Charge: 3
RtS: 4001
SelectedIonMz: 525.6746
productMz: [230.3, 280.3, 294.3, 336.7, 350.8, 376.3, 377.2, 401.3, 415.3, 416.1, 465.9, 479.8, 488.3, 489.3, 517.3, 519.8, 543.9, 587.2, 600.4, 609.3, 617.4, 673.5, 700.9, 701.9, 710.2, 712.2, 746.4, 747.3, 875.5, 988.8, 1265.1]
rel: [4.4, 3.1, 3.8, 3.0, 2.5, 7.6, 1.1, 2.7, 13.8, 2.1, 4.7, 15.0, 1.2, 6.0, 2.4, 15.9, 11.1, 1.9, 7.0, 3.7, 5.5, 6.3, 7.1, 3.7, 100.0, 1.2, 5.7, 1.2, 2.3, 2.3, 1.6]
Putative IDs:
* (+229.16)-K(+229.16)IEEQLK(+229.16) - confident, 99%
Formula: C63[13C]12H130N13[15N]3O19
Monoisotopic mass: 1574.0012 Da
Error: +0.5 ppm
Backbone bonds with an ion: 6 of 6
Protein: COP9 signalosome complex subunit 7b (PAPYR_3874, A0ABQ8ULT3)
Protein positions: 185-191
Organism: Paratrimastix pyriformis
Measured neutral mass: 1574.002 Da
Order not fixed by the main ion series: none
Identified fragments: 294.3 = b1++ | 350.8 = b2++ | 376.3 = y1 | 377.2 = y1 isotope | 415.3 = b3++ | 479.8 = b4++ | 489.3 = y2 | 519.8 = parent-H2O+++ | 543.9 = b5++ | 617.4 = y3 | 746.4 = y4 | 747.3 = y4 isotope | 875.5 = y5 | 988.8 = y6

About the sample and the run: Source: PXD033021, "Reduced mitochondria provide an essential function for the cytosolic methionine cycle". The origin of the sample is Paratrimastix pyriformis. Experimental condition: material: cells; tmt channels: differential centrifugation subcellular fractions (LOPIT). Proteins were proteolysed with trypsin. Which instrument and fragmentation? Orbitrap Fusion and CID. The fragment scans are low resolution (about ±0.5 m/z).